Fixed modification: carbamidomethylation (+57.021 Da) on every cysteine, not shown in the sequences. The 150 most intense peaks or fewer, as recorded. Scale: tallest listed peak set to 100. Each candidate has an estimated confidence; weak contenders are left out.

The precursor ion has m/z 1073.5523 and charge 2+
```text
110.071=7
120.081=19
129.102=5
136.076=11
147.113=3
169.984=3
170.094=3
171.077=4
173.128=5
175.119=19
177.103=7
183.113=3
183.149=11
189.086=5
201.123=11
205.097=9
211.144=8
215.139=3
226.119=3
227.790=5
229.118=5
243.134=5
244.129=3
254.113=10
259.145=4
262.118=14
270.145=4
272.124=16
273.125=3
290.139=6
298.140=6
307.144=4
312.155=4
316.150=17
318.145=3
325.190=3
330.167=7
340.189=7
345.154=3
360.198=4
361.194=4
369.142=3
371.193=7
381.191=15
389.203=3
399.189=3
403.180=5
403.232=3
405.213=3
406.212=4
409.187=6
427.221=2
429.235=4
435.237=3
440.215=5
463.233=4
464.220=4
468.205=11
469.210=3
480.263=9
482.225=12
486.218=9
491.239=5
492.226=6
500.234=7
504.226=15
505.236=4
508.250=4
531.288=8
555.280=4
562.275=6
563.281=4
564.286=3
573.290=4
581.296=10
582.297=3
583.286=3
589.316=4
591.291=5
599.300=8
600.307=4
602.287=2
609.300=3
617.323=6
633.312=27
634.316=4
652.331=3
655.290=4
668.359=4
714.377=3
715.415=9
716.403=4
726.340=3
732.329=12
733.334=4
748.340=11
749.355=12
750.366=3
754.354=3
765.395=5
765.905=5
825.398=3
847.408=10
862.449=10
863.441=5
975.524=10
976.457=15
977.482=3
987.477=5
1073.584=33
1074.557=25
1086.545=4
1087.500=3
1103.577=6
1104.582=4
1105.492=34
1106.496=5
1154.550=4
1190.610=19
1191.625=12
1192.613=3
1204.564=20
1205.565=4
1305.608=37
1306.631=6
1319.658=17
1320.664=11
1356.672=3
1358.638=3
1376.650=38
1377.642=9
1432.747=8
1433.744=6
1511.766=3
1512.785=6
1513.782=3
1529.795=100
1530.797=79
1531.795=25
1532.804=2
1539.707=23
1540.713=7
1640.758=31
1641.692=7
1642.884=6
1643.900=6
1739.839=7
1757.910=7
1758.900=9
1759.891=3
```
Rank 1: TSTVDLPIESQLLW[+31.9898]QLDR (confidence 90%)
Chemical formula: C94H152N24O33
Calculated monoisotopic mass: 2145.0954 Da
Precursor mass error: -2.5 ppm
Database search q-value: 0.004
From protein: Heat shock 70 kDa protein 4 (Hspa4, Q571M2)
Location: 664-681
Species: Mus musculus
Measured neutral mass: 2145.090 Da
Residues the ladder does not order: T1-S2, L16-D17
Fragment matches:
m/z 175.12: y1
m/z 403.23: y3
m/z 531.29: y4
m/z 749.36: y5
m/z 862.45: y6
m/z 975.52: y7
m/z 1103.58: y8
m/z 1190.61: y9
m/z 1319.66: y10
m/z 1432.75: y11
m/z 1529.80: y12
m/z 765.40: y12++
m/z 1642.88: y13
m/z 1757.91: y14
m/z 189.09: b2
m/z 290.14: b3
m/z 389.20: b4
m/z 504.23: b5
m/z 617.32: b6
m/z 714.38: b7
m/z 732.33: y5-NH3
m/z 1086.55: y8-NH3
m/z 1511.77: y12-H2O
m/z 1512.79: y12-NH3
m/z 171.08: b2-H2O
m/z 272.12: b3-H2O
m/z 371.19: b4-H2O
m/z 486.22: b5-H2O
m/z 599.30: b6-H2O
m/z 1154.55: b11-NH3
m/z 589.32: a6
m/z 298.14: int(TVD-H2O)
m/z 312.16: int(IES-H2O)
m/z 316.15: int(TVD)
m/z 330.17: int(IES)
m/z 340.19: int(PIE)
m/z 403.18: int(STVD)
m/z 427.22: int(PIES)
m/z 429.24: int(TVDL)
m/z 555.28: int(PIESQ)
m/z 668.36: int(PIESQL)
m/z 273.13: b3-H2O isotope
m/z 600.31: b6-H2O isotope
m/z 733.33: y5-NH3 isotope
m/z 750.37: y5 isotope
m/z 1104.58: y8 isotope
m/z 1320.66: y10 isotope
m/z 1433.74: y11 isotope
m/z 1513.78: y12-NH3 isotope
m/z 1530.80: y12 isotope
m/z 1531.80: y12 2nd isotope
m/z 1532.80: y12 3rd isotope
m/z 1643.90: y13 isotope
m/z 1758.90: y14 isotope
m/z 1759.89: y14 2nd isotope

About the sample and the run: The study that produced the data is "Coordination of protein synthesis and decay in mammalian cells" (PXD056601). The sample originates from Mus musculus. Protease for the digest: trypsin. Mass spectrometer Orbitrap Exploris 480, fragmentation HCD.